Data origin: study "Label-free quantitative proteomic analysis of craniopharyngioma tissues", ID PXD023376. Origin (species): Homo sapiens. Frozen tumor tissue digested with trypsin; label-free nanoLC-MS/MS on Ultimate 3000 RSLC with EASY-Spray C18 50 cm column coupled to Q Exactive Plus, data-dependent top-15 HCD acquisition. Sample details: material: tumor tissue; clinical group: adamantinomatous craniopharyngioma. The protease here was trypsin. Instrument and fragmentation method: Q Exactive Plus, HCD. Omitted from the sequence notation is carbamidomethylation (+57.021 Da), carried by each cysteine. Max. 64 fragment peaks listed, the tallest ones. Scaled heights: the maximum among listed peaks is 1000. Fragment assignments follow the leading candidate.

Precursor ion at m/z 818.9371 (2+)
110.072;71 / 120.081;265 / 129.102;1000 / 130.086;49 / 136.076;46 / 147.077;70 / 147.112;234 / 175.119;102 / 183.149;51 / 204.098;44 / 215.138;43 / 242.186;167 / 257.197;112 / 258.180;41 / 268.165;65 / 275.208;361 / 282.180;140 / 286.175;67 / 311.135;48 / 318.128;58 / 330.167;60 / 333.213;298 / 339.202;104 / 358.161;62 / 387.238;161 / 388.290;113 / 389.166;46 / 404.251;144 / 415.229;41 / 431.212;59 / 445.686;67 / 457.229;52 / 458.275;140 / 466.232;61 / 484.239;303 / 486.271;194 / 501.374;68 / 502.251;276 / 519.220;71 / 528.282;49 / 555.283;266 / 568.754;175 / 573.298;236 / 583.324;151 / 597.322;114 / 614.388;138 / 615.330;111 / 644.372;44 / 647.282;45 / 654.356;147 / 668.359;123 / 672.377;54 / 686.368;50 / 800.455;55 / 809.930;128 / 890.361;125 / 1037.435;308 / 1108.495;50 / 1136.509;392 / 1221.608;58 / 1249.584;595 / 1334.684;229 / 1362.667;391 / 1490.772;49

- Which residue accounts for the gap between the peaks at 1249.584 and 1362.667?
  The difference is 113.083, which corresponds to leucine or isoleucine (L/I), residue mass 113.084.

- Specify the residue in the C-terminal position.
  Lysine (K)

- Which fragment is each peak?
  147.112 = y(1) +K | 275.208 = y(2) +K | 388.290 = y(3) +I | 501.374 = y(4) +L | 647.282 = b(5) | 890.361 = b(7) +NE | 445.686 = b(7)^2 | 1037.435 = b(8) +F | 519.220 = b(8)^2 | 1136.509 = b(9) +V | 568.754 = b(9)^2 | 1249.584 = b(10) +L | 1362.667 = b(11) +I | 1490.772 = b(12) +K | 129.102 = y(1)-H2O | 130.086 = y(1)-NH3 | 257.197 = y(2)-H2O | 258.180 = y(2)-NH3 | 809.930 = precursor-H2O^2 | 120.081 = imm(F)

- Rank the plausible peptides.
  {"RTEMENEFVLIKK": 0.99}

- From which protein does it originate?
  Keratin, type II cytoskeletal 8 (KRT8, P05787), residues 186 to 198.